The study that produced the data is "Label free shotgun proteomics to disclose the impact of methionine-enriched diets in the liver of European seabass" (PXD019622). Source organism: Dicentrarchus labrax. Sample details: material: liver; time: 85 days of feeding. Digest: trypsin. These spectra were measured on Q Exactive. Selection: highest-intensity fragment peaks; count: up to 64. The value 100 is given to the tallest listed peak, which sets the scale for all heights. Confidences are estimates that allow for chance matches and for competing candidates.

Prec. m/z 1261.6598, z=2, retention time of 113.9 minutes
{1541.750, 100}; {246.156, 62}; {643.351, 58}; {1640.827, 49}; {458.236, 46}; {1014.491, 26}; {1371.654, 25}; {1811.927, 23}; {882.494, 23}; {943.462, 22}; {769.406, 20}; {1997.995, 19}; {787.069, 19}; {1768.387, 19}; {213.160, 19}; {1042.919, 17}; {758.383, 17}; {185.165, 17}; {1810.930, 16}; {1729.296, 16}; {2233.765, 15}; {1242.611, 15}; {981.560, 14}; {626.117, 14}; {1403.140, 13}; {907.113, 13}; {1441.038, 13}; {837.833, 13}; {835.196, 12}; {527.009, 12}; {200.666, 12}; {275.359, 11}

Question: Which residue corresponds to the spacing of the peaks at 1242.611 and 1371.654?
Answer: The difference is 129.043, which corresponds to glutamate (E), residue mass 129.043.

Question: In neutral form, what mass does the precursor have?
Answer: 2521.305 Da, found by subtracting 1.00728 from the m/z and multiplying the difference by 2.

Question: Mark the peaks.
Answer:
- y_2 +AR, 246.156
- y_4 +PD, 458.236
- y_6 +GK, 643.351
- y_7 +D, 758.383
- y_9 +GQ, 943.462
- y_10 +A, 1014.491
- y_12 +EV, 1242.611
- y_13 +E, 1371.654
- y_15 +GL, 1541.750
- y_16 +V, 1640.827
- y_18 +GL, 1810.930
- b_2 +VL, 213.160
- b_8, 769.406
- b_9 +L, 882.494
- b_10 +V, 981.560
- a_2, 185.165
- y_18 isotope, 1811.927

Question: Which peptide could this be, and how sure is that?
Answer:
  VLLEAGEGLVGLEEVAGQDGKPDAR	0.99

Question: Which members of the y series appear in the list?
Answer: y2, y4, y6, y7, y9, y10, y12, y13, y15, y16 and y18.

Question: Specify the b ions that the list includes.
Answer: b2, b8, b9 and b10.